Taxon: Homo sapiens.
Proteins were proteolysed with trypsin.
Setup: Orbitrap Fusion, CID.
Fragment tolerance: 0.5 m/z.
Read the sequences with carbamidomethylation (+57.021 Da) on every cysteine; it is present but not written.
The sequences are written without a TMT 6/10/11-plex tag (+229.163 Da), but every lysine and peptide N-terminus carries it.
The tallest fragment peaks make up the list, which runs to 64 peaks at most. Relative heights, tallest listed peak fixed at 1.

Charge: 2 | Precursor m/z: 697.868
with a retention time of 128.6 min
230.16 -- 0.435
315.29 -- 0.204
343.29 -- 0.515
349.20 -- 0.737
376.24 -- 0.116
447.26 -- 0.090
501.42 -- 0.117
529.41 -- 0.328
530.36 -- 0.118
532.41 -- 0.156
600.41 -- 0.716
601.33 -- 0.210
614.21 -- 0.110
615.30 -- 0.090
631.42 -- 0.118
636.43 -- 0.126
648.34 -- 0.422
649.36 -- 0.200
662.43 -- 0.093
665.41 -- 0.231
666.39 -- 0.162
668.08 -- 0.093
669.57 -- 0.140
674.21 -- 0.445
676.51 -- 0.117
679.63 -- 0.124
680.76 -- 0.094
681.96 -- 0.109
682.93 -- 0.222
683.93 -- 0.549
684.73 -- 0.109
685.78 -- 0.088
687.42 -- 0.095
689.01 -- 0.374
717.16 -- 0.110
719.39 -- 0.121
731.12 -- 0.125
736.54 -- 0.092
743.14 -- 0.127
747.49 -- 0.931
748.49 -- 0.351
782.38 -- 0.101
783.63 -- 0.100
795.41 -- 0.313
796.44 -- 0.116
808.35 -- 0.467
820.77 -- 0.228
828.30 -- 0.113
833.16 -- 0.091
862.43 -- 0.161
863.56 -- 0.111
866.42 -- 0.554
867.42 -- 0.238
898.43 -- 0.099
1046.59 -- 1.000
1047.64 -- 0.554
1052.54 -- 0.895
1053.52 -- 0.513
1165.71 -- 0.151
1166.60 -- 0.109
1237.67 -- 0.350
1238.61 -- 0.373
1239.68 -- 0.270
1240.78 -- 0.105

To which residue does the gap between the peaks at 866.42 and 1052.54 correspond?
Delta = 186.12; match: tryptophan (W) (residue mass 186.08).

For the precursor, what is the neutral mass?
M = (m/z − 1.00728) × 2 = 1393.721 Da.

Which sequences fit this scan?
LWAFPSDSSR
Certainty: very strong, 99%

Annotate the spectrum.
y3 +SSR (349.20) | y6 +PSD (648.34) | y7 +F (795.41) | y8 +A (866.42) | y9 +W (1052.54) | b1 +L (343.29) | b2 +W (529.41) | b3 +A (600.41) | b4 +F (747.49) | b7 +PSD (1046.59) | y4-17 (447.26) | a1 (315.29) | a2 (501.42) | a4 (719.39) | precursor-18^2 (689.01) | b2 iso1 (530.36) | b3 iso1 (601.33) | y6 iso1 (649.36) | b4 iso1 (748.49) | y7 iso1 (796.44) | y8 iso1 (867.42) | b7 iso1 (1047.64) | y9 iso1 (1053.52)

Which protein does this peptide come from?
HMG box transcription factor BBX (BBX, Q8WY36), residues 170 to 179.

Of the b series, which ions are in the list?
b1, b2, b3, b4 and b7.

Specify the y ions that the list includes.
y3, y6, y7, y8 and y9.

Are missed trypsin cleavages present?
Missed sites: 0.